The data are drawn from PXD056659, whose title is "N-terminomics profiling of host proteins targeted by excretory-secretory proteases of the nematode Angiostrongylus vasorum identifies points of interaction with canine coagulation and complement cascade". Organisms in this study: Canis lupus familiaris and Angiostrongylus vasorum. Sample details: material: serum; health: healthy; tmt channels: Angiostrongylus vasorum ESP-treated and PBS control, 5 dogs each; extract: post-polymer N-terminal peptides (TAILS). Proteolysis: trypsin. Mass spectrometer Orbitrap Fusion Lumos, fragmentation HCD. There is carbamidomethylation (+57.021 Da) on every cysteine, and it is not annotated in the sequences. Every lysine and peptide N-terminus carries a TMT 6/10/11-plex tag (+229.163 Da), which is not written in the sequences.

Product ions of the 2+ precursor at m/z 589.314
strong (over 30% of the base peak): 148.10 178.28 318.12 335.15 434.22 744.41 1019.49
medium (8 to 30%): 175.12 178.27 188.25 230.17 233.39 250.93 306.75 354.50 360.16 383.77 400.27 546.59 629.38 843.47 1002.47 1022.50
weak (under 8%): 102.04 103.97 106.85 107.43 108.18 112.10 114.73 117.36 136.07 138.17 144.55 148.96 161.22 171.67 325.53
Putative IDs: {"AVTQDVCR": "99%"}
Backbone bonds with an ion: 5 of 7 | Termini: one end was not made by the enzyme | Residues the ladder does not order: A1-V2, T3-Q4
Fragment assignments: 175.12 is y1, 230.17 is intact tag, 318.12 is y2-17, 335.15 is y2, 400.27 is b2, 434.22 is y3, 629.38 is b4, 744.41 is b5, 843.47 is b6